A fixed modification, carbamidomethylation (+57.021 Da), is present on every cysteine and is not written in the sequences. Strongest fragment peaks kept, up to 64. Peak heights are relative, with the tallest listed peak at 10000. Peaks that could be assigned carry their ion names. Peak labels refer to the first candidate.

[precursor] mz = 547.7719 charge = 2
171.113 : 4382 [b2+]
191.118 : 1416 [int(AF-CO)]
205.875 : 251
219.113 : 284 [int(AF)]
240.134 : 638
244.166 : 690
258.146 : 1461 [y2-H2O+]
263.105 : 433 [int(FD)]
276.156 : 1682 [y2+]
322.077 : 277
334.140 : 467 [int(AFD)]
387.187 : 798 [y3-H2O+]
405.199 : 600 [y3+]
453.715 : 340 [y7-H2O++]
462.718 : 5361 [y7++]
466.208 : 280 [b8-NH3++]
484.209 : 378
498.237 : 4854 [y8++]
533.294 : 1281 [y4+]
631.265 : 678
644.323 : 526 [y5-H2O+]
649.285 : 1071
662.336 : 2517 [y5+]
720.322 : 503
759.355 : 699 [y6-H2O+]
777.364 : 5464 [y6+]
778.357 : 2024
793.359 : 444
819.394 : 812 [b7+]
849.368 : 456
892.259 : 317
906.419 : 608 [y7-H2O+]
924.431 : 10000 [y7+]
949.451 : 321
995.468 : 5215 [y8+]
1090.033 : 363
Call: VAFDEKEEK - 99%
Modifications: none
Formula: C48H75N11O18
Explained intensity: 85%
Backbone bonds with an ion: 7 of 8
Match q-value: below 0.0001
Protein: FAD dependent oxidoreductase domain-containing protein (aq_707, O66924)

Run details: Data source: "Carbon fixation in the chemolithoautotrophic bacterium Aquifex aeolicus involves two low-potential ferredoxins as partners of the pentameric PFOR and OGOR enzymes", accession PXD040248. Organism of origin: Aquifex aeolicus. Recorded for this sample: strain: VF5; material: cells; medium: SME mineral medium with H2/CO2 and thiosulfate; time: late exponential phase; extract: soluble fraction. Enzymatic digestion was performed using trypsin. Measured on Q Exactive (HCD).